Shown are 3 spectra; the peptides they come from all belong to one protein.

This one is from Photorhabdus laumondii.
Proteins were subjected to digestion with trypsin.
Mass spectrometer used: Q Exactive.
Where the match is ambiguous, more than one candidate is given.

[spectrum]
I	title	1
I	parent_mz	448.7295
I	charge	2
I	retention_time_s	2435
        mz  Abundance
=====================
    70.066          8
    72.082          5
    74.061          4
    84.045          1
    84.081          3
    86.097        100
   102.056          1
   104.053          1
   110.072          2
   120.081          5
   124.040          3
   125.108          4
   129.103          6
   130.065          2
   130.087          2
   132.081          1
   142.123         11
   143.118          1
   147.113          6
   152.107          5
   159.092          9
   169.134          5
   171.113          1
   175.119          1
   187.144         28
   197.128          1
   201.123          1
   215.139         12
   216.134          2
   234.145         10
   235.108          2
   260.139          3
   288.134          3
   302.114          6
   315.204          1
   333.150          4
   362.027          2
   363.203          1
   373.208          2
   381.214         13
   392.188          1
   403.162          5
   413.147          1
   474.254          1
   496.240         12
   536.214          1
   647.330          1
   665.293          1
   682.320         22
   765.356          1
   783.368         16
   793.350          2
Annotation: 147.113 [y1], 234.145 [y2], 381.214 [y3], 496.240 [y4], 682.320 [y5], 783.368 [y6], 392.188 [y6++], 215.139 [b2], 129.103 [y1-H2O], 130.087 [y1-NH3], 216.134 [y2-H2O], 363.203 [y3-H2O], 665.293 [y5-NH3], 333.150 [y5-NH3++], 765.356 [y6-H2O], 197.128 [b2-H2O], 187.144 [a2], 235.108 [internal FS], 260.139 [internal TW-CO], 288.134 [internal TW], 302.114 [internal WD], 403.162 [internal TWD], 536.214 [internal WDFS], 74.061 [immonium T], 84.081 [immonium K-NH3], 86.097 [immonium L/I], 120.081 [immonium F], 159.092 [immonium W]
Putative peptide: LTWDFSK
Match probability: 0.99

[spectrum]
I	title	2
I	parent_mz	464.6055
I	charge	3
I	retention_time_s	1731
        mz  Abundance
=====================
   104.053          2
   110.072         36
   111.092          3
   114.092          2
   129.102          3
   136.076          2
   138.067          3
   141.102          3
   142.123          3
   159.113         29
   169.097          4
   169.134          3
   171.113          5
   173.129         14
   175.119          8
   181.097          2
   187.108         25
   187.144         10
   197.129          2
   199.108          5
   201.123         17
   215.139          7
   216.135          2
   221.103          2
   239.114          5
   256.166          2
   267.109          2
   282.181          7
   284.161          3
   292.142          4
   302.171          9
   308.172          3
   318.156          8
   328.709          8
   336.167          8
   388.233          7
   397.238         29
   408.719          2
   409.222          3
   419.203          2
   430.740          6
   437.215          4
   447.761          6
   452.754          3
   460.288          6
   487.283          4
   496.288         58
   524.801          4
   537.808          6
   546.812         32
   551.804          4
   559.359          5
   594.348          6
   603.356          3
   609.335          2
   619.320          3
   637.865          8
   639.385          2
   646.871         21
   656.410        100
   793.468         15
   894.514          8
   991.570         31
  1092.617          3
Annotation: 175.119 [y1], 460.288 [y4], 559.359 [y5], 656.410 [y6], 328.709 [y6++], 793.468 [y7], 397.238 [y7++], 894.514 [y8], 447.761 [y8++], 991.570 [y9], 496.288 [y9++], 1092.617 [y10], 546.812 [y10++], 603.356 [y11++], 646.871 [y12++], 187.108 [b2], 639.385 [y6-NH3], 388.233 [y7-H2O++], 487.283 [y9-H2O++], 537.808 [y10-H2O++], 594.348 [y11-H2O++], 637.865 [y12-H2O++], 169.097 [b2-H2O], 282.181 [b3-H2O], 159.113 [a2], 169.134 [internal PV-CO], 171.113 [internal VA], 173.129 [internal SL-CO], 181.097 [internal TP-H2O], 187.144 [internal LT-CO], 197.129 [internal PV], 199.108 [internal TP], 201.123 [internal SL], 215.139 [internal LT], 221.103 [internal TH-H2O], 239.114 [internal TH], 284.161 [internal SLT-H2O], 302.171 [internal SLT], 318.156 [internal PTH-H2O], 336.167 [internal PTH], 437.215 [internal TPTH], 110.072 [immonium H]
Putative peptide: VSLTPTHPVATLR
Match probability: 0.99

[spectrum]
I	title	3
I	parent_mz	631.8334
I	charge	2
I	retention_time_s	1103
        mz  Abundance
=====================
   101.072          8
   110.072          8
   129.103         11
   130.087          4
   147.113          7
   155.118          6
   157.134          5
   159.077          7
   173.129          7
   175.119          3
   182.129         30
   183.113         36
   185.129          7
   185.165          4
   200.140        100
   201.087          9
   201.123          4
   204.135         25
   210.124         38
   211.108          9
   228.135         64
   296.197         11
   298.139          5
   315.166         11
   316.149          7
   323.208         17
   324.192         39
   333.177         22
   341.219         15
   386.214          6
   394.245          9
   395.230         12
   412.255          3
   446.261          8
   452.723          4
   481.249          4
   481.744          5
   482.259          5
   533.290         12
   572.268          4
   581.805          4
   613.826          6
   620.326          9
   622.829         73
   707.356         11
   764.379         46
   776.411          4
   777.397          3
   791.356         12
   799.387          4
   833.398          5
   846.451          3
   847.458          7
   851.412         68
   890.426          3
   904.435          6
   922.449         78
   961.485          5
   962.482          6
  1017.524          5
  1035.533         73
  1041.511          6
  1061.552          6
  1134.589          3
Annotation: 147.113 [y1], 204.135 [y2], 333.177 [y3], 446.261 [y4], 533.290 [y5], 620.326 [y6], 707.356 [y7], 764.379 [y8], 851.412 [y9], 922.449 [y10], 1035.533 [y11], 228.135 [b2], 341.219 [b3], 412.255 [b4], 129.103 [y1-H2O], 130.087 [y1-NH3], 315.166 [y3-H2O], 316.149 [y3-NH3], 833.398 [y9-H2O], 904.435 [y10-H2O], 452.723 [y10-H2O++], 1017.524 [y11-H2O], 210.124 [b2-H2O], 211.108 [b2-NH3], 323.208 [b3-H2O], 324.192 [b3-NH3], 394.245 [b4-H2O], 395.230 [b4-NH3], 482.259 [b5-NH3], 101.072 [a1], 200.140 [a2], 622.829 [prec-H2O++], 157.134 [internal IA-CO], 159.077 [internal AS], 173.129 [internal SI-CO], 183.113 [internal SI-H2O], 185.129 [internal IA], 201.123 [internal SI]
Putative peptide: QVIASGSSSIEGK
Match probability: 0.99

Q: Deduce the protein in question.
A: Hint domain-containing protein (GPY51_18080, A0A6L9JRE8).

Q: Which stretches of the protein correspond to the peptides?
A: QVIASGSSSIEGK (166-178), LTWDFSK (374-380), VSLTPTHPVATLR (506-518).

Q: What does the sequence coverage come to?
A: Coverage by residue: 33 of 595 (6%).